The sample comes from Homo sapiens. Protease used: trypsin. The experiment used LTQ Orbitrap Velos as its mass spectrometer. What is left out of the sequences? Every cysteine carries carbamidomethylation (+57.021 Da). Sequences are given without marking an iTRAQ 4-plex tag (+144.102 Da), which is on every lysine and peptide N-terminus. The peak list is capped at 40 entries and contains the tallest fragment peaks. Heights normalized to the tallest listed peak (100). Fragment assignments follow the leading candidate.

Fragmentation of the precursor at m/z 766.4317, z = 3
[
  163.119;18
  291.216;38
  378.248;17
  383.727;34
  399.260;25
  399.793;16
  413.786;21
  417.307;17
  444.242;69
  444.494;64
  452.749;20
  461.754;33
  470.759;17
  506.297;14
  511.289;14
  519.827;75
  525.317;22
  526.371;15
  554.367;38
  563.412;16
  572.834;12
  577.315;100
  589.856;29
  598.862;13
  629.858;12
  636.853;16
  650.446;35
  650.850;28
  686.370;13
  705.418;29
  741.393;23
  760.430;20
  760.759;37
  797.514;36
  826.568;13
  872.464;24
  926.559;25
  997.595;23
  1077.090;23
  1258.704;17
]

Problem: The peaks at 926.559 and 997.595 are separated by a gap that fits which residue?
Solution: Taking the difference yields 71.036, in agreement with alanine (A), residue mass 71.037.

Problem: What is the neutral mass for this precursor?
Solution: The neutral mass is 2296.273 Da, from (m/z − 1.00728) × 3.

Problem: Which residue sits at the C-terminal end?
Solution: It is lysine (K).

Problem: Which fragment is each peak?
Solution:
291.216: y1 +K
563.412: y2 +K
650.446: y3 +S
797.514: y4 +F
399.260: y4²⁺
926.559: y5 +E
997.595: y6 +A
572.834: y7²⁺ +F
1258.704: y8 +N
629.858: y8²⁺
872.464: y13²⁺
417.307: b1 +K
554.367: b2 +H
383.727: b4²⁺ +PD
470.759: b6²⁺ +SS
577.315: b8²⁺ +VN
650.850: b9²⁺ +F
686.370: b10²⁺ +A
461.754: b6-H2O²⁺
511.289: b7-H2O²⁺
526.371: a2
760.430: prec-H2O³⁺
760.759: prec-NH3³⁺

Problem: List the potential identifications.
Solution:
#1 KHPDSSVNFAEFSKK - very high, 99%

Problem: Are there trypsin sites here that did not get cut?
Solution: Total missed: 2 (after K1 and K14).

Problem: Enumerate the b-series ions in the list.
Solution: b1, b2, b4, b6, b8, b9 and b10.

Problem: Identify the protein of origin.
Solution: High mobility group protein B2 (HMGB2, P26583), residues 30 to 44.

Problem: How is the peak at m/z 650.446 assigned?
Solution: At m/z 650.446: y3, corresponding to the last 3 residues (SKK), charge 1+.